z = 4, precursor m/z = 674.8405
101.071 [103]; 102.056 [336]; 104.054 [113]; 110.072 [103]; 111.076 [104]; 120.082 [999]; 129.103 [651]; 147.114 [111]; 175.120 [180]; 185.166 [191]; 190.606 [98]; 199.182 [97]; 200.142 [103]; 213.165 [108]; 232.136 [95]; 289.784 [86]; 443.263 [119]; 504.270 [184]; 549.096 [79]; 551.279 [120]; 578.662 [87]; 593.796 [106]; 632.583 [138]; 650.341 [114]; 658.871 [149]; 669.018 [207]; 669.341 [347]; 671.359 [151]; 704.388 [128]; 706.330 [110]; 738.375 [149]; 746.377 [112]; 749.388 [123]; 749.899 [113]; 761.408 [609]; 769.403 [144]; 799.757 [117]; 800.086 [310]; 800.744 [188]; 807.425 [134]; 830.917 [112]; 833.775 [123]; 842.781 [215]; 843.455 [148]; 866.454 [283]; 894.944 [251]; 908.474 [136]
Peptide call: KQVSPLDDEFAKDVSEFGSLDELK, probability 90%
Mods: none; Chemical formula: C119H186N28O43; Bond coverage: 7 of 23; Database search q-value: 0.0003; Organism: Acididesulfobacillus acetoxydans; Precursor neutral mass: 2695.333 Da
Fragment annotation:
101.07 Q immonium
102.06 E immonium
120.08 F immonium
129.10 y1-H2O
147.11 y1
443.26 b4
504.27 y4
704.39 y6
761.41 y7
769.40 y14²⁺
894.94 b16²⁺
908.47 y8

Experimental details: Source species: Acididesulfobacillus acetoxydans. Recorded for this sample: strain: DSM 29876; material: cells; medium: anoxic basal medium with glycerol and yeast extract; time: mid-exponential phase; treatment: nitrate as electron acceptor (20 mM nitrate). Proteins were digested with trypsin. The peptide ions were fragmented by HCD; the mass spectrometer was Orbitrap Exploris 480.